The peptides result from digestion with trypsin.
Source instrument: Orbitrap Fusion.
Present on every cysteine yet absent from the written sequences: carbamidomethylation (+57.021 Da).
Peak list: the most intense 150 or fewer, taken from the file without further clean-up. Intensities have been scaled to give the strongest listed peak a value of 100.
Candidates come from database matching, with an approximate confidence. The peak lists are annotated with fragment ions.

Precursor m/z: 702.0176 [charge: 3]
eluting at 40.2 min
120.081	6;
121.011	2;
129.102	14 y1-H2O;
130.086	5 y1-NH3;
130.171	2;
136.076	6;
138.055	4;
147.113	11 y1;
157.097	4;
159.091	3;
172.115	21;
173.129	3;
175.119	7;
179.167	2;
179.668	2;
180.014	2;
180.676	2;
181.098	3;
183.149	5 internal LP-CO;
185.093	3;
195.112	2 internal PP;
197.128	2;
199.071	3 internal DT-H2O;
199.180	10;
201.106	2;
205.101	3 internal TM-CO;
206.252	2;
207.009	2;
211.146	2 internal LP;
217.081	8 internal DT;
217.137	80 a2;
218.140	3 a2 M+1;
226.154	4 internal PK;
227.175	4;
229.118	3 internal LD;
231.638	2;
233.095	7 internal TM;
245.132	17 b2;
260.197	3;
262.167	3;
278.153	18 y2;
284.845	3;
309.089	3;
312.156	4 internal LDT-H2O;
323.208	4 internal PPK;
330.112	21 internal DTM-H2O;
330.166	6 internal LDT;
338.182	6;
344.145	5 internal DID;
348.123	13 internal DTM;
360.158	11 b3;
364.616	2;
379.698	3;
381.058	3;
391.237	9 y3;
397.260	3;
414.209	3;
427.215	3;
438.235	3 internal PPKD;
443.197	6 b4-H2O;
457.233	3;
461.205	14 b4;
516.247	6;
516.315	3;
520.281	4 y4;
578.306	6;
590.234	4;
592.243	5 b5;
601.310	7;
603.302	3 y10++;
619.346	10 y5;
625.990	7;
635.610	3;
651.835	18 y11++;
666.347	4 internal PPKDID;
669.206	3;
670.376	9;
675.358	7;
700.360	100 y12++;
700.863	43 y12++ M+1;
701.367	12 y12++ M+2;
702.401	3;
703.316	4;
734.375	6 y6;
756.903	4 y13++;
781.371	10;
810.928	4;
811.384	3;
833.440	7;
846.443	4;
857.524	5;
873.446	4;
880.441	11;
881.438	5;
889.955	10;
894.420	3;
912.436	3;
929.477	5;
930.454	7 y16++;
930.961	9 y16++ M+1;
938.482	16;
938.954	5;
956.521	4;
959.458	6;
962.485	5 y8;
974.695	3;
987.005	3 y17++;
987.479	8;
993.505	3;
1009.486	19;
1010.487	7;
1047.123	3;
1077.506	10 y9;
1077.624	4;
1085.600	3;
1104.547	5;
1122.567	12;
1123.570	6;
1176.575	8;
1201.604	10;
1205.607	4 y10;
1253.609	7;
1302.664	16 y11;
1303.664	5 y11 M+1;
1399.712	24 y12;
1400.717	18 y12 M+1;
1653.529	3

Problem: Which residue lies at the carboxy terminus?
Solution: It is lysine (K).

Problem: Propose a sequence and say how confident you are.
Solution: MLDTMLPPKDIDDVEIMK
Assignment confidence: 99%